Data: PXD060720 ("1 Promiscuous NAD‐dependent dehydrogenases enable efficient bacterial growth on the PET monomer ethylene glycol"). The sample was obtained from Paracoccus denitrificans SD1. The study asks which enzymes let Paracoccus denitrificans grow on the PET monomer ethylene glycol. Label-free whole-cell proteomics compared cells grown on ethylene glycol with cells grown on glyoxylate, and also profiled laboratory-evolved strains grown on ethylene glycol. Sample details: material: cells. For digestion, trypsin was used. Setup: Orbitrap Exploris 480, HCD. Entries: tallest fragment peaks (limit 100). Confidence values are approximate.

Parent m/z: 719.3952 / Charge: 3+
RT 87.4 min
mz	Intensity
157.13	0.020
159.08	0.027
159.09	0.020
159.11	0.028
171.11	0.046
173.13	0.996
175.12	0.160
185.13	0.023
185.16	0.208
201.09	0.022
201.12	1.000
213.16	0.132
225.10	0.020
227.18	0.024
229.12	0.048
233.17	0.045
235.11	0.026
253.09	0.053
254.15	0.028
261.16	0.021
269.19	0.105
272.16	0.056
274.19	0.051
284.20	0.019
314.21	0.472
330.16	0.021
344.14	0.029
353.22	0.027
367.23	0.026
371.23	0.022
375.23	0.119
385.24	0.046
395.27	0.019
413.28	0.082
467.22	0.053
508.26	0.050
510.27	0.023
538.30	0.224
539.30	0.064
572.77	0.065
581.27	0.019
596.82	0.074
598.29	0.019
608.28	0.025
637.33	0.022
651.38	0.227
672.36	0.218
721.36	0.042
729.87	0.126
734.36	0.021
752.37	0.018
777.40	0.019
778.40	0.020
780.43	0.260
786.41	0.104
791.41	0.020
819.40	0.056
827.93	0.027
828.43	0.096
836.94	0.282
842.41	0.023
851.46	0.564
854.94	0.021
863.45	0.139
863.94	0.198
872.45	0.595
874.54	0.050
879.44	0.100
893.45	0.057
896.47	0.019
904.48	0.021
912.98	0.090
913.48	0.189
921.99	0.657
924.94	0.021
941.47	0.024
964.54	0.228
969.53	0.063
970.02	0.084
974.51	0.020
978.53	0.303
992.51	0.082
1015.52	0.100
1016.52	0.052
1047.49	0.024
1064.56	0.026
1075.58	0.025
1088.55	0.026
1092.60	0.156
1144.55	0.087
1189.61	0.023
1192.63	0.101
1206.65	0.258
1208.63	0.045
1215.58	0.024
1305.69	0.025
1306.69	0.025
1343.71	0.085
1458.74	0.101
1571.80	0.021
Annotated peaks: 175.12 [y1], 274.19 [y2], 375.23 [y3], 538.30 [y4], 651.38 [y5], 851.46 [y7], 964.54 [y8], 1092.60 [y9], 1206.65 [y10], 1343.71 [y11], 672.36 [y11++], 1458.74 [y12], 729.87 [y12++], 786.41 [y13++], 836.94 [y14++], 872.45 [y15++], 921.99 [y16++], 978.53 [y17++], 201.12 [b2], 314.21 [b3], 413.28 [b4], 1192.63 [b11], 596.82 [b11++], 1075.58 [y9-NH3], 1189.61 [y10-NH3], 777.40 [y13-H2O++], 827.93 [y14-H2O++], 828.43 [y14-NH3++], 863.45 [y15-H2O++], 863.94 [y15-NH3++], 912.98 [y16-H2O++], 913.48 [y16-NH3++], 969.53 [y17-H2O++], 970.02 [y17-NH3++], 395.27 [b4-H2O], 173.13 [a2], 157.13 [int(LA-CO)], 171.11 [int(VA)], 185.13 [int(LA)], 185.16 [int(IV-CO)], 201.09 [int(AE)], 213.16 [int(IV)], 225.10 [int(DH-CO)], 227.18 [int(LI)], 229.12 [int(LD)], 253.09 [int(DH)], 254.15 [int(VAT-H2O)], 272.16 [int(VAT)], 284.20 [int(IVA)], 330.16 [int(TLD)], 385.24 [int(IVAT)], 467.22 [int(TLDH)]
Best match: SLIVATLDHNQLAELYTVR
Probability: 0.99
Elemental formula: C96H158N26O30
Monoisotopic mass: 2155.1637 Da
Intensity explained: 82%
Bonds covered: 16 of 18
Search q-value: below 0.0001
From protein: Transcriptional regulator, GntR family (Pden_3944, A1B916)
Protein positions: 58-76
Organism: Paracoccus denitrificans
Stretches of unproven order: S1-L2, A13-E14